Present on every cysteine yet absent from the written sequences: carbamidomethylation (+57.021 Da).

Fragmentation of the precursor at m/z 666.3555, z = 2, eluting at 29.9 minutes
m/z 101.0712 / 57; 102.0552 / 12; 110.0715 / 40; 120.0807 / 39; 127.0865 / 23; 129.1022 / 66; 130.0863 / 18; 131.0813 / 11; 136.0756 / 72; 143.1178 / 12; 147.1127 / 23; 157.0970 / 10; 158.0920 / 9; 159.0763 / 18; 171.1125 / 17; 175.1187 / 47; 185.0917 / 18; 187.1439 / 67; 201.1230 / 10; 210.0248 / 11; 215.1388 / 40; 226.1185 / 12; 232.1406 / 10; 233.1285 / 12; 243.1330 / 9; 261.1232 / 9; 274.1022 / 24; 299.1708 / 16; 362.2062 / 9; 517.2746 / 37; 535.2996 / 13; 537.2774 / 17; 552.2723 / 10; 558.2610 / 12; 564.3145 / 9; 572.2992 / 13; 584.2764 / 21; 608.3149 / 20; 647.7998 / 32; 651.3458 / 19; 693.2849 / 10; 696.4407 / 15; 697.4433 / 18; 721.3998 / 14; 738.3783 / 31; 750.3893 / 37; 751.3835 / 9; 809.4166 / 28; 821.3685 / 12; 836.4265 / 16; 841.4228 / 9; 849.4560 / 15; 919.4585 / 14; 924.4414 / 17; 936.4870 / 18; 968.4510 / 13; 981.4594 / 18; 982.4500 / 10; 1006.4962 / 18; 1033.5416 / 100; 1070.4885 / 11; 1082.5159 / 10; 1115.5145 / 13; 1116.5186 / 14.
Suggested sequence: IGQPSVSQGFVGR, 99%
Mods: none
Calculated mass: 1330.6993 Da
Cleavages seen: 8 of 12
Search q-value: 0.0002
Labelled peaks:
175.12  y1
232.14  y2
535.30  y5
750.39  y7
849.46  y8
936.49  y9
1033.54  y10
517.27  y10 2+
171.11  b2
299.17  b3
158.09  y1-NH3
919.46  y9-NH3
572.30  y11-H2O 2+
564.31  b6-H2O
651.35  b7-H2O
836.43  b9-H2O
143.12  a2
101.07  imm Q
120.08  imm F

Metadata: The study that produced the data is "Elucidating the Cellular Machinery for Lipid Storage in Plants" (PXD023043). Taxonomy: Nicotiana benthamiana. Sample details: material: leaf GFP affinity capture eluate; extract: GFP-Trap pull-down, in-gel trypsin digest. The proteins underwent trypsin digestion. These spectra were measured on Q Exactive.